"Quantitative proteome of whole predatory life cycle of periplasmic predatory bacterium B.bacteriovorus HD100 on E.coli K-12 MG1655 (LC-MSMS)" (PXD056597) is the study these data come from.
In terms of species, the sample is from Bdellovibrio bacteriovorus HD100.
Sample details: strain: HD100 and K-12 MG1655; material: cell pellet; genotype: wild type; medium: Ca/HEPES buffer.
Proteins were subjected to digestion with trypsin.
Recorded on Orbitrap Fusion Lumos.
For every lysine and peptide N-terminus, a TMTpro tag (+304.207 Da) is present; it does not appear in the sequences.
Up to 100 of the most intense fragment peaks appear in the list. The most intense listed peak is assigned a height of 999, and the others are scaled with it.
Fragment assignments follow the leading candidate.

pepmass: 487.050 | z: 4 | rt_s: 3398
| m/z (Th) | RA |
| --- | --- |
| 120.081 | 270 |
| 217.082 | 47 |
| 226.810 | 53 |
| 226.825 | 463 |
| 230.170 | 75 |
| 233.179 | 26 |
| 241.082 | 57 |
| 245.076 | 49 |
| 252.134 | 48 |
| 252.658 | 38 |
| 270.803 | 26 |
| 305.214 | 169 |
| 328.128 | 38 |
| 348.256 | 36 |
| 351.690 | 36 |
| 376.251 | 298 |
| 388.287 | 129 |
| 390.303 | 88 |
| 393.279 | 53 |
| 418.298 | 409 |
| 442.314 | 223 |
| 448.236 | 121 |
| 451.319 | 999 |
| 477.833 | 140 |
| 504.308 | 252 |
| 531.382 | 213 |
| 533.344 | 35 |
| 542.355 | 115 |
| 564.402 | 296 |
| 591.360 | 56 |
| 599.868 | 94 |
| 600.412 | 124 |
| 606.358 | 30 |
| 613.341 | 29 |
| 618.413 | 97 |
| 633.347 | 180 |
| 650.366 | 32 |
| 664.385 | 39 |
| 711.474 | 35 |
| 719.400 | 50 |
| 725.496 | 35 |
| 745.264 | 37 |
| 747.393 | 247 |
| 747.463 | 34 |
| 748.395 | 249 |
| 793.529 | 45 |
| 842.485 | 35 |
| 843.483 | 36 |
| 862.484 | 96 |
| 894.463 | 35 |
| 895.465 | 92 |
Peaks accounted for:
ion	m/z
y1 +K	451.32
y2^2 +K	442.31
y3^2 +A	477.83
y4^2 +E	542.36
y5^2 +D	599.87
y6^2 +E	664.39
b1 +I	418.30
b2 +L	531.38
b3 +S	618.41
b4 +E	747.46
b5 +D	862.48
y4-H2O^2	533.34
y5-NH3^2	591.36
a1	390.30
internal-SE	217.08
internal-ED	245.08
intact tag	305.21
Top hit: ILSEDEAKK
How sure: very high
Modifications: only the fixed ones
Calculated mass: 1944.1713 Da
Share of listed intensity explained: 45%
Source protein: Methyl-accepting chemotaxis protein (Bd3092, Q6MIQ9)
Protein positions: 72-80
Neutral mass: 1944.171 Da